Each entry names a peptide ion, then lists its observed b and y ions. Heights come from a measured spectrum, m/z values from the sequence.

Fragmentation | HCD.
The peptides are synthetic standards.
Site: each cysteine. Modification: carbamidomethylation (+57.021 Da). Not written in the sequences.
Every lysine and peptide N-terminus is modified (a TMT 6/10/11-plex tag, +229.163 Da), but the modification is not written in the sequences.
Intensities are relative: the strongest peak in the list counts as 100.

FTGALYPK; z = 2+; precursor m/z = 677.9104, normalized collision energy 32
[376.276, 11] [y1] [377.239, 26] [b1]
[473.328, 100] [y2] [478.286, 13] [b2]
[535.308, 9] [b3] [606.345, 26] [b4]
[636.392, 26] [y3] [719.429, 44] [b5]
[749.476, 12] [y4] [820.513, 5] [y5]
[877.534, 14] [y6] [882.492, 52] [b6]
[978.582, 22] [y7]

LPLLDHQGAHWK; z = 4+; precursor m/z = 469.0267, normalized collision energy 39
[343.254, 100] [b1] [350.211, 10] [y3++]
[364.868, 4] [y7+++] [376.276, 63] [y1]
[385.729, 1] [y4++] [414.240, 4] [y5++]
[440.307, 12] [b2] [459.784, 9] [b6++]
[478.269, 4] [y6++] [523.813, 11] [b7++]
[546.799, 11] [y7++] [552.324, 21] [b8++]
[553.391, 43] [b3] [562.355, 54] [y2]
[587.843, 7] [b9++] [604.312, 6] [y8++]
[660.854, 3] [y9++] [666.475, 5] [b4]
[699.414, 9] [y3] [770.451, 2] [y4]
[781.502, 19] [b5] [827.473, 9] [y5]
[918.561, 2] [b6] [955.531, 1] [y6]

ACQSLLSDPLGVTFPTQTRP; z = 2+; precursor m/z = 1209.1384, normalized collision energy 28
[699.378, 22] [y6] [789.413, 11] [b5]
[902.497, 11] [b6] [947.495, 11] [y8]
[1103.584, 11] [y10] [1104.556, 100] [b8]
[1151.607, 11] [b19++] [1313.721, 89] [y12]
[1314.693, 44] [b10]

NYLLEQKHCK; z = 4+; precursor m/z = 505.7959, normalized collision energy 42
[337.186, 12] [y3++] [344.213, 53] [b1]
[376.276, 89] [y1] [429.913, 3] [y6+++]
[505.302, 44] [y8+++] [507.276, 100] [b2]
[515.815, 14] [y4++] [536.306, 55] [y2]
[579.845, 16] [y5++] [620.361, 56] [b3]
[644.366, 21] [y6++] [673.365, 19] [y3]
[674.405, 14] [b7++] [700.908, 12] [y7++]
[733.445, 19] [b4] [838.982, 3] [y9++]
[862.487, 9] [b5]

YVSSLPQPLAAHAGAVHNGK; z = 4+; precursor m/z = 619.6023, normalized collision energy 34
[342.703, 8] [y4++] [373.879, 2] [y9+++]
[376.276, 3] [y1] [392.237, 2] [y5++]
[393.234, 4] [b1] [397.558, 1] [y10+++]
[421.237, 3] [y11+++] [433.297, 11] [y2]
[456.267, 5] [y7++] [458.932, 2] [y12+++]
[491.283, 24] [y13+++] [491.785, 7] [y8++]
[492.302, 7] [b2] [547.340, 18] [y3]
[560.315, 23] [y9++] [566.320, 8] [y15+++]
[579.334, 6] [b3] [595.833, 14] [y10++]
[631.352, 28] [y11++] [666.366, 44] [b4]
[684.399, 14] [y4] [687.894, 10] [y12++]
[736.420, 100] [y13++] [779.450, 69] [b5]
[783.467, 6] [y5] [811.449, 1] [b14++]
[846.967, 2] [b15++] [848.976, 7] [y15++]
[854.505, 2] [y6] [896.501, 2] [b16++]
[911.526, 11] [y7] [982.563, 8] [y8]
[1004.561, 14] [b7] [1119.622, 3] [y9]

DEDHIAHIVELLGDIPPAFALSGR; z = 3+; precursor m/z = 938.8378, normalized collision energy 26
[458.256, 20] [y9++] [503.294, 2] [y5]
[524.256, 18] [b7++] [580.799, 24] [b8++]
[589.267, 4] [b3] [630.333, 29] [b9++]
[650.362, 2] [y6] [694.854, 58] [b10++]
[726.326, 2] [b4] [751.396, 84] [b11++]
[807.938, 62] [b12++] [818.452, 4] [y8]
[836.449, 25] [b13++] [839.410, 4] [b5]
[893.962, 87] [b14++] [910.447, 5] [b6]
[915.505, 100] [y9] [950.504, 87] [b15++]
[999.031, 4] [b16++] [1028.589, 13] [y10]
[1143.616, 13] [y11] [1200.637, 42] [y12]
[1313.721, 9] [y13] [1426.805, 4] [y14]
[1555.848, 4] [y15] [1654.916, 2] [y16]